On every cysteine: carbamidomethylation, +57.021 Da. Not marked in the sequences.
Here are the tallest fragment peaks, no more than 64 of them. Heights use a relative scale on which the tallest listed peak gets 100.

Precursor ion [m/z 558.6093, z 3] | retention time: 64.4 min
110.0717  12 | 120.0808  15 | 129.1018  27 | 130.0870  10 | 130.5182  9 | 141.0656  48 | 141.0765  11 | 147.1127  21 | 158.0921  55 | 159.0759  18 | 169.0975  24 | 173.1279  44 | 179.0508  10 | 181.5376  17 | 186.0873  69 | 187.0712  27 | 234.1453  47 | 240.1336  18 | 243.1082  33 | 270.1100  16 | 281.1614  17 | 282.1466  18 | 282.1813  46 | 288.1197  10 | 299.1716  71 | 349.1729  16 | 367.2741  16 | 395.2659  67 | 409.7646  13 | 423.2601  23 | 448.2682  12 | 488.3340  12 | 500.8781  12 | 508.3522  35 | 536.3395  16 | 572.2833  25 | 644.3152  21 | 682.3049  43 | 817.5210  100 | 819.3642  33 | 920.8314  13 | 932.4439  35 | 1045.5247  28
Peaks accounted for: 147.1127 y1 +K | 234.1453 y2 +S | 349.1729 y3 +D | 682.3049 y6 +AFD | 819.3642 y7 +H | 932.4439 y8 +L | 1045.5247 y9 +I | 644.3152 y11++ +NQ | 187.0712 b2 +AD | 288.1197 b3 +T | 129.1018 y1-H2O | 130.0870 y1-NH3 | 270.1100 b3-H2O | 159.0759 a2 | 110.0717 Imm-H | 120.0808 Imm-F
First choice: ADTVNQILHAFDDSK [0.99]
Chemical formula: C72H112N20O26
Calculated monoisotopic mass: 1672.8057 Da
Mass error: +0.2 ppm
Intensity explained: 31%
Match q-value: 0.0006

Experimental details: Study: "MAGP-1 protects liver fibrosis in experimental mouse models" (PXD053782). Organism: Mus musculus. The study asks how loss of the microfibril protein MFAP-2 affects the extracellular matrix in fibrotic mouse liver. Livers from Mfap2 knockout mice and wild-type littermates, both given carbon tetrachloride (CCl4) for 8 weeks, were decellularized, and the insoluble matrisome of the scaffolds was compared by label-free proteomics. Recorded for this sample: material: liver extracellular matrix scaffold; genotype: wild type (Mfap2+/+ littermate); treatment: carbon tetrachloride (CCl4) injection; time: 8 weeks of CCl4; extract: decellularized insoluble matrix, in-solution digest. Proteolysis was carried out with trypsin. The spectra come from LTQ Orbitrap Elite, and fragmentation was by HCD.